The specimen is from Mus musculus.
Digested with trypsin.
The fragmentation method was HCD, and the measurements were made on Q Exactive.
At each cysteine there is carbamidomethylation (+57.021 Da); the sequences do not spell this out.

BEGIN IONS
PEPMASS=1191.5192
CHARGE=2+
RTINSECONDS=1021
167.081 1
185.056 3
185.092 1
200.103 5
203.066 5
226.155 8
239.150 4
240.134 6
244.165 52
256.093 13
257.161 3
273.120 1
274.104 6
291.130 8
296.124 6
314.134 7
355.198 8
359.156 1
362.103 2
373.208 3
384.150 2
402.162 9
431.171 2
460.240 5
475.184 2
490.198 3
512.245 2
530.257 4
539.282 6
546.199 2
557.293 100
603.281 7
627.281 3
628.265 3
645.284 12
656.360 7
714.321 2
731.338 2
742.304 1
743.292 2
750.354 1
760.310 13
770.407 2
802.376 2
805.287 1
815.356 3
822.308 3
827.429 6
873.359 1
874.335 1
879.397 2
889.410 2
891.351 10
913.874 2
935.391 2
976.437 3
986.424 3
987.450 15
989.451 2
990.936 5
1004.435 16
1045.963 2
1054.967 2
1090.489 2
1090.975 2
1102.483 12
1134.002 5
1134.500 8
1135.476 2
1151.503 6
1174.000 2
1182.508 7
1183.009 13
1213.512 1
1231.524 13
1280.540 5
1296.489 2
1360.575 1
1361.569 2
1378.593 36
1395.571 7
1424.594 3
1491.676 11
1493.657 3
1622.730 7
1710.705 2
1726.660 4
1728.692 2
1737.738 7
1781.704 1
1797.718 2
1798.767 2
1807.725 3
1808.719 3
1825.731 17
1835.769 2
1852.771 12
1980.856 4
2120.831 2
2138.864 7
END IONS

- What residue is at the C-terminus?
  K, that is, lysine.

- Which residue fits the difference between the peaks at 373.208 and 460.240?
  A residue mass of 87.032, that of serine (S), matches the observed gap of 87.032.

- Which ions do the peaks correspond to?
  244.165 -> y2 +PK; 373.208 -> y3 +E; 460.240 -> y4 +S; 557.293 -> y5 +P; 656.360 -> y6 +V; 770.407 -> y7 +N; 827.429 -> y8 +G; 987.450 -> y9 +C; 1102.483 -> y10 +D; 1231.524 -> y11 +E; 1378.593 -> y12 +F; 1491.676 -> y13 +I; 1622.730 -> y14 +M; 1737.738 -> y15 +D; 1852.771 -> y16 +D; 1980.856 -> y17 +K; 990.936 -> y17++; 1054.967 -> y18++ +Q; 1090.489 -> y19++ +A; 1134.002 -> y20++ +S; 203.066 -> b2 +DS; 274.104 -> b3 +A; 402.162 -> b4 +Q; 530.257 -> b5 +K; 645.284 -> b6 +D; 760.310 -> b7 +D; 891.351 -> b8 +M; 1004.435 -> b9 +I; 1151.503 -> b10 +F; 1280.540 -> b11 +E; 1395.571 -> b12 +D; 1726.660 -> b15 +CGN; 1825.731 -> b16 +V; 2138.864 -> b19 +PSE; 226.155 -> y2-H2O; 355.198 -> y3-H2O; 539.282 -> y5-H2O; 1213.512 -> y11-H2O; 1360.575 -> y12-H2O; 1361.569 -> y12-NH3; 1045.963 -> y18-H2O++; 185.056 -> b2-H2O; 256.093 -> b3-H2O; 384.150 -> b4-H2O; 512.245 -> b5-H2O; 742.304 -> b7-H2O; 986.424 -> b9-H2O; 1807.725 -> b16-H2O; 1808.719 -> b16-NH3; 976.437 -> a9; 1182.508 -> p-H2O++; 1183.009 -> p-NH3++; 167.081 -> int(PS-H2O); 185.092 -> int(PS); 200.103 -> int(AQ); 257.161 -> int(QK); 296.124 -> int(PSE-H2O); 314.134 -> int(PSE); 359.156 -> int(KDD); 362.103 -> int(DDM); 431.171 -> int(CGNV); 475.184 -> int(DDMI); 490.198 -> int(KDDM); 1134.500 -> y20++ isotope

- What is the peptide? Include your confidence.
  1. DSAQKDDMIFEDCGNVPSEPK 99%